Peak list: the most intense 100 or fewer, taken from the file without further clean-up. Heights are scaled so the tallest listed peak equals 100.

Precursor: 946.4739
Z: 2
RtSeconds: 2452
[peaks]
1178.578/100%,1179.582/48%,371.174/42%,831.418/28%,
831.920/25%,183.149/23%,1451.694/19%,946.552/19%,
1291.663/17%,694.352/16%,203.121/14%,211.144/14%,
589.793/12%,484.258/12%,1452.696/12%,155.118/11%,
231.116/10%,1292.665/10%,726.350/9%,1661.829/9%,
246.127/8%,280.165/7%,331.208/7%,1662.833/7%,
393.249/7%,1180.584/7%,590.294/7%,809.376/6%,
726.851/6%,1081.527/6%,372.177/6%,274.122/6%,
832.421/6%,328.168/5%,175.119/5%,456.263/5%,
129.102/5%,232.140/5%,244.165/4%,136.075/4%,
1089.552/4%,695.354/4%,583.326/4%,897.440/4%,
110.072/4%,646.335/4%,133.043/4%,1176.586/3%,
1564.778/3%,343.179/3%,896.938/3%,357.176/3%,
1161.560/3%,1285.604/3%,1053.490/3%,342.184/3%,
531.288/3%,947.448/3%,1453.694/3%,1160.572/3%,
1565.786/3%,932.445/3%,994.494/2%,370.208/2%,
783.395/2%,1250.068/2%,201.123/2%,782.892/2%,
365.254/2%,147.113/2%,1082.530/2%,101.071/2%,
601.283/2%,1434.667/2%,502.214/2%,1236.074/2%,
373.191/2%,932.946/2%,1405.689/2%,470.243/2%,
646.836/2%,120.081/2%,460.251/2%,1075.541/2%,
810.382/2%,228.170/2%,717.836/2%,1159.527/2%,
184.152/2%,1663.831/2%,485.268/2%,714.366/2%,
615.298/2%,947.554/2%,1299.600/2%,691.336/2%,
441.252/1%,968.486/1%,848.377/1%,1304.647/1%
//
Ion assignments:
- 175.119: y1 +R
- 232.140: y2 +G
- 331.208: y3 +V
- 460.251: y4 +E
- 531.288: y5 +A
- 694.352: y6 +Y
- 809.376: y7 +D
- 994.494: y8 +K[Carbamidomethyl]
- 1081.527: y9 +S
- 1178.578: y10 +P
- 589.793: y10²⁺
- 1291.663: y11 +L
- 646.335: y11²⁺
- 1451.694: y12 +C[Carbamidomethyl]
- 726.350: y12²⁺
- 1564.778: y13 +I
- 782.892: y13²⁺
- 1661.829: y14 +P
- 831.418: y14²⁺
- 896.938: y15²⁺ +M
- 231.116: b2 +VM
- 328.168: b3 +P
- 441.252: b4 +I
- 601.283: b5 +C[Carbamidomethyl]
- 714.366: b6 +L
- 1160.572: y10-H2O
- 1161.560: y10-NH3
- 1434.667: y12-NH3
- 717.836: y12-NH3²⁺
- 203.121: a2
- 183.149: internal PI-CO
- 211.144: internal PI
- 246.127: internal IC[Carbamidomethyl]-CO
- 274.122: internal IC[Carbamidomethyl]
- 342.184: internal MPI
- 357.176: internal AEVG
- 370.208: internal PSK[Carbamidomethyl]
- 371.174: internal PIC[Carbamidomethyl]
- 484.258: internal PIC[Carbamidomethyl]L
- 502.214: internal MPIC[Carbamidomethyl]
- 133.043: imm(C(cam))
- 136.075: imm(Y)
- 184.152: internal PI-CO iso1
- 372.177: internal PIC[Carbamidomethyl] iso1
- 590.294: y10²⁺ iso1
- 646.836: y11²⁺ iso1
- 695.354: y6 iso1
- 726.851: y12²⁺ iso1
- 783.395: y13²⁺ iso1
- 810.382: y7 iso1
- 831.920: y14²⁺ iso1
- 832.421: y14²⁺ iso2
- 897.440: y15²⁺ iso1
- 1082.530: y9 iso1
- 1179.582: y10 iso1
- 1180.584: y10 iso2
- 1292.665: y11 iso1
- 1452.696: y12 iso1
- 1453.694: y12 iso2
- 1565.786: y13 iso1
- 1662.833: y14 iso1
- 1663.831: y14 iso2
Call: VMPIC[Carbamidomethyl]LPSK[Carbamidomethyl]DYAEVGR (probable, 90%)
Formula: C82H134N22O25S2 | Mass error: +0.0 ppm | Backbone bonds with an ion: 15 of 15 | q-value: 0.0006

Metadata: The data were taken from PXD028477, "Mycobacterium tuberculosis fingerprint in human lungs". Organisms in this study: Homo sapiens and Mycobacterium tuberculosis H37Rv. Proof-of-concept study testing whether pulmonary tuberculosis can be diagnosed from exhaled breath condensate (EBC) by detecting Mycobacterium tuberculosis lipids, lipoarabinomannan and proteins. Label-free proteomics compared individual EBCs from smear-positive adult TB patients and culture- or smear-positive children with healthy adults, healthy children and adults with bacterial pneumonia, and followed some children during anti-TB treatment. Experimental condition: material: exhaled breath condensate; extract: total protein, trypsin digest. The digesting enzyme was trypsin. Spectra from Q Exactive HF-X.